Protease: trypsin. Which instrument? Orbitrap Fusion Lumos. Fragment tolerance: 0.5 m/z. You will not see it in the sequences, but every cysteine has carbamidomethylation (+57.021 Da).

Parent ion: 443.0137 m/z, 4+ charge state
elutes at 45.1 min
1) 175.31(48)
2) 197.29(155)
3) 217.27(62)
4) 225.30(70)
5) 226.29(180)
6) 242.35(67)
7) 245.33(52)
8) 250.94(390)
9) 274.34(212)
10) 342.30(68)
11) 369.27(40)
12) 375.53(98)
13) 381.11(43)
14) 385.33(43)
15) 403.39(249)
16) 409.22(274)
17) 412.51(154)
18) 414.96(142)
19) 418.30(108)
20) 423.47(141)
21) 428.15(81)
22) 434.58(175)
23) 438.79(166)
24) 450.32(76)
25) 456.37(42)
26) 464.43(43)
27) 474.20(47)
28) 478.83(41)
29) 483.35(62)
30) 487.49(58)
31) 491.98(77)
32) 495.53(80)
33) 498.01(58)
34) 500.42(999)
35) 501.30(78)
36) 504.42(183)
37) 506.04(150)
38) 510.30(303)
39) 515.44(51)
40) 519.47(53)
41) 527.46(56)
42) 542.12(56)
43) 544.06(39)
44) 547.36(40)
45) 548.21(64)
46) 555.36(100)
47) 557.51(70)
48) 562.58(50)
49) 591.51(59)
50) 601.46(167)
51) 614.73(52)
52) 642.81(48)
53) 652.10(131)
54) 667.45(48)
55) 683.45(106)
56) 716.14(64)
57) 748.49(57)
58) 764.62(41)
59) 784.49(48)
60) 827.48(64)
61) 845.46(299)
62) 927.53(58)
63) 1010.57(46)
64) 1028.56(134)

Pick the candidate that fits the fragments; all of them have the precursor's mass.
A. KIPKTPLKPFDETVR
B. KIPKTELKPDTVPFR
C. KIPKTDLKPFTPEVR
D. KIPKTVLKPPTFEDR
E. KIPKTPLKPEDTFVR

C.

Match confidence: 99%
Labelled peaks: y_1 = 175.31 | b_2-NH3 = 225.30 | b_2 = 242.35 | y_4²⁺ = 250.94 | y_2 = 274.34 | b_6²⁺ = 342.30 | y_3-H2O = 385.33 | y_3 = 403.39 | y_7²⁺ = 423.47 | parent-H2O⁴⁺ = 438.79 | y_4-NH3 = 483.35 | y_8²⁺ = 487.49 | y_4 = 500.42 | y_4 M+1 = 501.30 | y_13³⁺ = 510.30 | y_9²⁺ = 544.06 | y_5 = 601.46 | y_11²⁺ = 652.10 | b_6 = 683.45 | y_12²⁺ = 716.14 | y_6 = 748.49 | y_13²⁺ = 764.62 | y_7 = 845.46